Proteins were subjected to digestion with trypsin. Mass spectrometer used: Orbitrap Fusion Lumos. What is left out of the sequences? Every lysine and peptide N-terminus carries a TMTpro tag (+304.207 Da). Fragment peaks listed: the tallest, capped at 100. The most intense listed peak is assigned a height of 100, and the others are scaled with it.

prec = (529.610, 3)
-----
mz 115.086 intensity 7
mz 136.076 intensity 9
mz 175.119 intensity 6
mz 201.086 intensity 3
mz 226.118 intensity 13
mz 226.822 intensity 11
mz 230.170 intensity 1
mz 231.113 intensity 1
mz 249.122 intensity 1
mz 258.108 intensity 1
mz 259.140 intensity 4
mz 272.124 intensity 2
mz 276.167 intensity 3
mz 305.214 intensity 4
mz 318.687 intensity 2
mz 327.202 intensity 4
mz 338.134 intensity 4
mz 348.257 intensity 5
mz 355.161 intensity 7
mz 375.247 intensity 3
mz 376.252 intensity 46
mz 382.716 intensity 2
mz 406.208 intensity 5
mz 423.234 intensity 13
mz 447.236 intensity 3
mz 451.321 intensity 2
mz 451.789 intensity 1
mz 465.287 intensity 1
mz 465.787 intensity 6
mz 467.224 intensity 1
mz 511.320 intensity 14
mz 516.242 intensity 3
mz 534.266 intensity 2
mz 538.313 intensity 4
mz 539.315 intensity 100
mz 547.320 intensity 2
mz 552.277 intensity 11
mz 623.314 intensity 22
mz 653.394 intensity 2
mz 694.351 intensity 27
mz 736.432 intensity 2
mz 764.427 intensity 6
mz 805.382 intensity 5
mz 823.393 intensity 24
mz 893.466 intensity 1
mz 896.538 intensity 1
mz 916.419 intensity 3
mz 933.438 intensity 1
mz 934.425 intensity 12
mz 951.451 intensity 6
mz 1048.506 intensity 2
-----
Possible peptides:
* AYPQEAAEFTR 0.99
Modifications: only the fixed ones | Precursor neutral mass: 1585.808 Da
Annotated peaks: 136.076 -> Y immonium; 175.119 -> y1; 201.086 -> int EA; 226.118 -> int PQ; 231.113 -> int FT-H2O; 249.122 -> int FT; 258.108 -> int QE; 259.140 -> y2-NH3; 272.124 -> int EAA; 276.167 -> y2; 305.214 -> whole tag; 348.257 -> a1; 355.161 -> int PQE; 376.252 -> b1; 406.208 -> y3-NH3; 423.234 -> y3; 467.224 -> y8-H2O^2; 511.320 -> a2; 516.242 -> y9-NH3^2; 534.266 -> y4-H2O; 539.315 -> b2; 552.277 -> y4; 623.314 -> y5; 694.351 -> y6; 736.432 -> a4; 764.427 -> b4; 805.382 -> y7-H2O; 823.393 -> y7; 893.466 -> b5; 933.438 -> y8-H2O; 934.425 -> y8-NH3; 951.451 -> y8; 1048.506 -> y9